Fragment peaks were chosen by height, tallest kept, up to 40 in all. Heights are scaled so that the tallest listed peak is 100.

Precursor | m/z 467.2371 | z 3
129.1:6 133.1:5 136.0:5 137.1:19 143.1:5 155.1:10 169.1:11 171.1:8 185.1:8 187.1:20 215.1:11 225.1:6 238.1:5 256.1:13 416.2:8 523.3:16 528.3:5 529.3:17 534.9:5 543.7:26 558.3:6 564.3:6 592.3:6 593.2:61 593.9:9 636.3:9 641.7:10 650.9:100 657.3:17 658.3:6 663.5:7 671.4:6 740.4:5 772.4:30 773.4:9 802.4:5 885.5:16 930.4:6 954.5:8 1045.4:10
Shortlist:
* VDVFR(+10)EDLC(cam)TK(+8) - 0.99
Theoretical neutral mass: 1398.6932 Da; Error: -2.7 ppm; Explained intensity: 56%; Backbone bonds with an ion: 7 of 10; Organism: Homo sapiens; Stretches of unproven order: F4-D7
Fragment assignments:
129.1 6 ?
133.1 5 ?
136.0 5 ?
137.1 19 y1-H2O
143.1 5 ?
155.1 10 y1
169.1 11 ?
171.1 8 ?
185.1 8 ?
187.1 20 a2
215.1 11 b2
225.1 6 ?
238.1 5 y2-H2O
256.1 13 y2
416.2 8 y3
523.3 16 ?
528.3 5 ?
529.3 17 y4
534.9 5 y8-H2O^2
543.7 26 y8^2
558.3 6 ?
564.3 6 ?
592.3 6 ?
593.2 61 y9^2
593.9 9 ?
636.3 9 ?
641.7 10 y10-H2O^2
650.9 100 y10^2
657.3 17 ?
658.3 6 ?
663.5 7 ?
671.4 6 ?
740.4 5 ?
772.4 30 ?
773.4 9 ?
802.4 5 ?
885.5 16 ?
930.4 6 ?
954.5 8 ?
1045.4 10 ?

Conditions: The sample was sourced from Homo sapiens. Sample conditions: strain: HEK293 Flp-In T-REx; material: whole cell lysate; medium: SILAC DMEM high glucose with 10% dialyzed FBS; time: 72 h after siRNA transfection; silac mix: TRABD siRNA versus non-targeting siRNA. The proteins were cleaved with trypsin. These are HCD spectra acquired on Orbitrap Ascend. Low-resolution MS/MS; allow 0.5 m/z on fragment masses.